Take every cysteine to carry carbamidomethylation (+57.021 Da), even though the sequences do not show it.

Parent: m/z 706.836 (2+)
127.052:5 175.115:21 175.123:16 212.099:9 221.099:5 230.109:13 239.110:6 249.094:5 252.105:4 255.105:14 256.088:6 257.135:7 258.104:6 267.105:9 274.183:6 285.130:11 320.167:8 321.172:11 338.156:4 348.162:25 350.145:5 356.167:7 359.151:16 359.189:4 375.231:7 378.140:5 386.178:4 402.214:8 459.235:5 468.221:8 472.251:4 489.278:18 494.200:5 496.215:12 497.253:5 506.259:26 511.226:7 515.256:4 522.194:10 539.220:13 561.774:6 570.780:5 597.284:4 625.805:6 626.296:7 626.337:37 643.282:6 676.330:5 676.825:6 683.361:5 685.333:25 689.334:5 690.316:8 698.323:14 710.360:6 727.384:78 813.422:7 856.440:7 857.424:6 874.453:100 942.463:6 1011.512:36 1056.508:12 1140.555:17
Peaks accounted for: {"y3": 375.23, "y4-NH3": 472.25, "y4": 489.28, "y8-H2O²⁺": 497.25, "y8²⁺": 506.26, "a4": 511.23, "b4-NH3": 522.19, "b4": 539.22, "y9-H2O²⁺": 561.77, "y9²⁺": 570.78, "y10-H2O²⁺": 625.81, "y10-NH3²⁺": 626.30, "y5": 626.34, "parent-NH3²⁺": 698.32, "y6-NH3": 710.36, "y6": 727.38, "y7-H2O": 856.44, "y7-NH3": 857.42, "y7": 874.45, "y8": 1011.51, "y9": 1140.56}
Proposed peptides:
  [Carbamyl]-TQEHFTHNTVR: near certain, 99%
PTMs: carbamylation on the N-terminus
Elemental formula: C59H89N21O20
Intensity explained: 53%
Protein match: Protein phosphatase 3 catalytic subunit alpha (PPP3CA, Q08209)
Protein's organism: Homo sapiens
Precursor neutral mass: 1411.657 Da
Residues whose order the peaks leave open: T1-Q2, T9-R11

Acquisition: The material is from Homo sapiens. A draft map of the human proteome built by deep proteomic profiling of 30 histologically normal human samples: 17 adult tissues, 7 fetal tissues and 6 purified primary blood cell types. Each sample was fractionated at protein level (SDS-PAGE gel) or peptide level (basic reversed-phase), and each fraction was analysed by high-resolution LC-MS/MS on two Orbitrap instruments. The sample: clinical group: histologically normal; time: fetal; material: brain; extract: basic reversed-phase peptide fractionation; method: basic reversed-phase fractionation, LTQ Orbitrap Elite; fraction: 11. Proteins were cut into peptides with trypsin. Acquired with HCD fragmentation.